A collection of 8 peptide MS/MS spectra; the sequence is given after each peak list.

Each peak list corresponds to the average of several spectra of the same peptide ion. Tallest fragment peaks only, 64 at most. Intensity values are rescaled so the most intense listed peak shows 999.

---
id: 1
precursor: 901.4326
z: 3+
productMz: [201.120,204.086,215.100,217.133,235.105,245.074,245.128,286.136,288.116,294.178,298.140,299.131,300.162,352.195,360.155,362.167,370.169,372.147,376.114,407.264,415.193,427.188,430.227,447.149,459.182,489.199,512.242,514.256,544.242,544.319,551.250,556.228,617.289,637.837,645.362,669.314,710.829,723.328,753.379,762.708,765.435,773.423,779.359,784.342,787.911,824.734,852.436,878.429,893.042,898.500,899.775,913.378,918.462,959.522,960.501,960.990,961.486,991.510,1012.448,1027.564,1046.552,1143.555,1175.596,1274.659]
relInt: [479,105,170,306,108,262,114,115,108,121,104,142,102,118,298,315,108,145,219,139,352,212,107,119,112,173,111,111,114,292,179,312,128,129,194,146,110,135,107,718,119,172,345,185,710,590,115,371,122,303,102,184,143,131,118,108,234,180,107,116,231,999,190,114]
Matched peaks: 201.12 (a2), 294.18 (y2), 407.26 (y3), 415.19 (b3), 512.24 (b4), 544.32 (y4), 637.84 (y11++), 645.36 (y5), 773.42 (y6), 959.52 (y8), 1046.55 (y9), 1175.60 (y10), 1274.66 (y11)
Call: DIWPSN[Deamidated]Q[Deamidated]EIDEVVESSVQTHLFK
Certainty: 99%
Formula: C120H180N28O43

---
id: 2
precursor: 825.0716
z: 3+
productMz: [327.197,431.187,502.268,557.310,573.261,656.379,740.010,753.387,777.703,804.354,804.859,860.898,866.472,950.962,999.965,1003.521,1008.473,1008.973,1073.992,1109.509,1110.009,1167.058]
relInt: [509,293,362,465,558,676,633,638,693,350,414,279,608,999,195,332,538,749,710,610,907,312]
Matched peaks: 327.20 (b4), 431.19 (internal-LAMD), 502.27 (y8++), 573.26 (b6), 740.01 (y19+++), 753.39 (y6), 777.70 (y20+++), 804.35 (b15++), 804.86 (b15++ iso1), 860.90 (b16++), 866.47 (y7), 950.96 (y16++), 999.97 (y17-NH3++), 1003.52 (y8), 1008.47 (y17++), 1008.97 (y17++ iso1), 1073.99 (y18++), 1109.51 (y19++), 1110.01 (y19++ iso1)
Call: AALAMDPDHTAYNVHLYLGLC[Carbamidomethyl]K
Certainty: 90%
Formula: C110H169N29O32S2

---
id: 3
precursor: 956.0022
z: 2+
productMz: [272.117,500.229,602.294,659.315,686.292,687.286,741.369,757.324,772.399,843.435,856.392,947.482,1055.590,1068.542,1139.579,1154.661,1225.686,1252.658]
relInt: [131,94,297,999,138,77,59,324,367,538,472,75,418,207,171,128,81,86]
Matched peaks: 272.12 (b3), 500.23 (b5), 602.29 (y5), 659.32 (y6), 686.29 (b7), 687.29 (b7 iso1), 757.32 (b8), 772.40 (y7), 843.44 (y8), 856.39 (b9), 947.48 (precursor-NH3++), 1055.59 (y10), 1068.54 (b11), 1139.58 (b12), 1154.66 (y11), 1225.69 (y12), 1252.66 (b13)
Call: DGVLDADAVVLALGPWSGR
Certainty: 99%
Formula: C85H135N23O27
Taxon: Zea mays

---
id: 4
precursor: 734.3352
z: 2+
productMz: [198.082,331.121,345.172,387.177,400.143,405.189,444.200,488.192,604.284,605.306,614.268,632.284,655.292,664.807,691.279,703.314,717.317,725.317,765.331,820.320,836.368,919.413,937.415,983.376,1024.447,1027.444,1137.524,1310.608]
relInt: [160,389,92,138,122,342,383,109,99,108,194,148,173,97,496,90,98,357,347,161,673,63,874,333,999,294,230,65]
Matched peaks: 198.08 (b3-H2O), 331.12 (b4), 387.18 (y3-H2O), 405.19 (y3), 444.20 (b5), 604.28 (a7), 605.31 (y5), 614.27 (b7-H2O), 632.28 (b7), 655.29 (y12++), 703.31 (b8), 725.32 (precursor-H2O++), 765.33 (y6), 836.37 (y7), 919.41 (y8-H2O), 937.42 (y8), 1024.45 (y9), 1137.52 (y10)
Call: ASGDLSTAC[Carbamidomethyl]TVEEK
Certainty: 99%
Formula: C58H98N16O26S

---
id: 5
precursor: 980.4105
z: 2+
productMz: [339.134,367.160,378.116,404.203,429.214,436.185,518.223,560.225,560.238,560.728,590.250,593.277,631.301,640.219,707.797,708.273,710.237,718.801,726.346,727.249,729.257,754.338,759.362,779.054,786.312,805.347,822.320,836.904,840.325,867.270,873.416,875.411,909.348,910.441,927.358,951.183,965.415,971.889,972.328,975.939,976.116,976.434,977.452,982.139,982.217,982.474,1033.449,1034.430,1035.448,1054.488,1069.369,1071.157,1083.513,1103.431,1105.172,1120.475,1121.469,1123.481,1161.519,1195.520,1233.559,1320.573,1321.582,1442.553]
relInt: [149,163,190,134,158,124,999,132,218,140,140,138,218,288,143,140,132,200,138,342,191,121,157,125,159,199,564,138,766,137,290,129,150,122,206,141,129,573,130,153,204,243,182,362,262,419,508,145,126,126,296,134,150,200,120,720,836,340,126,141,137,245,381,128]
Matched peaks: 378.12 (b3), 518.22 (y5), 560.73 (y10++), 631.30 (y6), 640.22 (b5), 727.25 (b6), 759.36 (y7), 822.32 (b7-H2O), 840.33 (b7), 873.42 (y8), 909.35 (b8-H2O), 927.36 (b8), 971.89 (precursor-NH3++), 1033.45 (y9), 1069.37 (b9-H2O), 1103.43 (y10-NH3), 1120.48 (y10), 1121.47 (y10 iso1), 1233.56 (y11), 1320.57 (y12), 1321.58 (y12 iso1), 1442.55 (b12)
Call: DDFFDSLSC[Carbamidomethyl]NQIDNGGR
Certainty: 99%
Formula: C80H118N24O32S

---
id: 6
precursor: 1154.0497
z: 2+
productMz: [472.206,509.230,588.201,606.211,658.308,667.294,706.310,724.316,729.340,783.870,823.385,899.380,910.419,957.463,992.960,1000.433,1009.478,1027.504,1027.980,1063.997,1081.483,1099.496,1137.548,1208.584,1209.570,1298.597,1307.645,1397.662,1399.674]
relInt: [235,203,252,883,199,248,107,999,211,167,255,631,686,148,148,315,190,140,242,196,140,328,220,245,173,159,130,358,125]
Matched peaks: 509.23 (y6), 588.20 (b6-H2O), 606.21 (b6), 667.29 (y8), 706.31 (y9-H2O), 724.32 (y9), 823.39 (y10), 899.38 (b9), 910.42 (y11), 1000.43 (b10), 1009.48 (y12), 1081.48 (b11-H2O), 1099.50 (b11), 1137.55 (y13), 1208.58 (y14), 1209.57 (y14 iso1), 1298.60 (b13), 1307.65 (y15), 1397.66 (b14)
Call: C[Carbamidomethyl]TTGDAPPVTVAQVSVGGTGGAAAY
Certainty: 90%
Formula: C97H155N27O36S

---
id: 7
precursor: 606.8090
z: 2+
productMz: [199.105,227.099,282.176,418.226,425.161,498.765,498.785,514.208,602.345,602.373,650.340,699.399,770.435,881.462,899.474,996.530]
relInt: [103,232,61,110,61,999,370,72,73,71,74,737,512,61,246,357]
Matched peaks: 199.11 (internal-TP), 227.10 (internal-PE), 282.18 (internal-PAL), 418.23 (y4), 425.16 (b4-H2O), 498.77 (y10++), 514.21 (b5), 602.35 (y6), 699.40 (y7), 770.44 (y8), 881.46 (y9-H2O), 899.47 (y9), 996.53 (y10)
Call: DTPEAPALAAEK
Certainty: 99%
Formula: C52H85N13O20

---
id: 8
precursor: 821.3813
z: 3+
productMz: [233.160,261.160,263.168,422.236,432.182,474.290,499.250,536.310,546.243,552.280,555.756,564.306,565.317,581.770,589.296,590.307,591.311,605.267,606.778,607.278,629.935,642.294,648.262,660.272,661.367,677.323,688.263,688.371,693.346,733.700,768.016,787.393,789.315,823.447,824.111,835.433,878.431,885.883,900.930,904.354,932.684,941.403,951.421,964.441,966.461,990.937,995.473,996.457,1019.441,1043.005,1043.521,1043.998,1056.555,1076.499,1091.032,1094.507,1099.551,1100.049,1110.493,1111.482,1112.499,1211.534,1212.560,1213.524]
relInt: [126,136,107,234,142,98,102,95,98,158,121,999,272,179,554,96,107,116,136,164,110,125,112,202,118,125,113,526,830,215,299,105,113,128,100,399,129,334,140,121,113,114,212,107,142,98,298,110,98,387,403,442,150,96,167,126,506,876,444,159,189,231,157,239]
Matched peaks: 422.24 (internal-PGPAV), 536.31 (a7), 555.76 (y8++), 564.31 (b7), 565.32 (b7 iso1), 589.30 (y4), 590.31 (y4 iso1), 688.37 (y5), 693.35 (b8), 835.43 (y6), 941.40 (y16-NH3++), 964.44 (b11), 990.94 (y17-NH3++), 995.47 (y7), 1110.49 (y8), 1111.48 (y8 iso1), 1112.50 (y8 iso2), 1211.53 (y9)
Call: AAPGPAVEPSSESATDC[Carbamidomethyl]FVDWLR
Certainty: 90%
Formula: C107H160N28O37S

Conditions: Sample source (organism): Zea mays. The spectra were recorded with CID fragmentation.